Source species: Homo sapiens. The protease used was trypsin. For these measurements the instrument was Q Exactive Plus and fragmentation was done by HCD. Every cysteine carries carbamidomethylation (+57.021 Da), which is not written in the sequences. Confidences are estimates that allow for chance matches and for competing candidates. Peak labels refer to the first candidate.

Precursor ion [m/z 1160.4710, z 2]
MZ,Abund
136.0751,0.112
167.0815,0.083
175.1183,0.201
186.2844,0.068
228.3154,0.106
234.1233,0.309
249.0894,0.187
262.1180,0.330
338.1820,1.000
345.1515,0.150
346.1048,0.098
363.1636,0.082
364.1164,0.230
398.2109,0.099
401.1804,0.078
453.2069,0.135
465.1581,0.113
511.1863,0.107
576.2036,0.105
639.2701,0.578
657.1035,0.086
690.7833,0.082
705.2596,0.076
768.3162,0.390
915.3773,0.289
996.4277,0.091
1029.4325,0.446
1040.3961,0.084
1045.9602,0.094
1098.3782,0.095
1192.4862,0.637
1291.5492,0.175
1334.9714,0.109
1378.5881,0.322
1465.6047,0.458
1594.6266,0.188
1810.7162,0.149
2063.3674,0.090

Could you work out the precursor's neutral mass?
The value is 2318.927 Da, the product of (m/z − 1.00728) and 2.

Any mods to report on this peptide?
Yes, this peptide carries oxidation on M4.

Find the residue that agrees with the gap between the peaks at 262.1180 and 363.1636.
The spacing comes out at 101.0456. That corresponds to threonine (T), residue mass 101.0477.

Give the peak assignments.
175.1183 is y1 +R, 338.1820 is y2 +Y, 453.2069 is y3 +D, 639.2701 is y5 +GE, 768.3162 is y6 +E, 915.3773 is y7 +F, 1029.4325 is y8 +N, 1192.4862 is y9 +Y, 1291.5492 is y10 +V, 1378.5881 is y11 +S, 1465.6047 is y12 +S, 1810.7162 is y15 +DTE, 262.1180 is b2 +NF, 363.1636 is b3 +T, 345.1515 is b3-H2O, 234.1233 is a2, 249.0894 is int. TM(ox), 346.1048 is int. TM(ox)D-H2O, 364.1164 is int. TM(ox)D, 465.1581 is int. GEDY, 511.1863 is int. FTM(ox)D, 136.0751 is imm Y

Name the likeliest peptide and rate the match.
1. NFTM(ox)DTESSVYNFEGEDYR (secure, 99%)

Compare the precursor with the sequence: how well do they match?
0.0 ppm, based on a calculated m/z of 1160.4710.

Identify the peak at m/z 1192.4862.
That peak, m/z 1192.4862, is y9: the last 9 residues (YNFEGEDYR), charge 1+.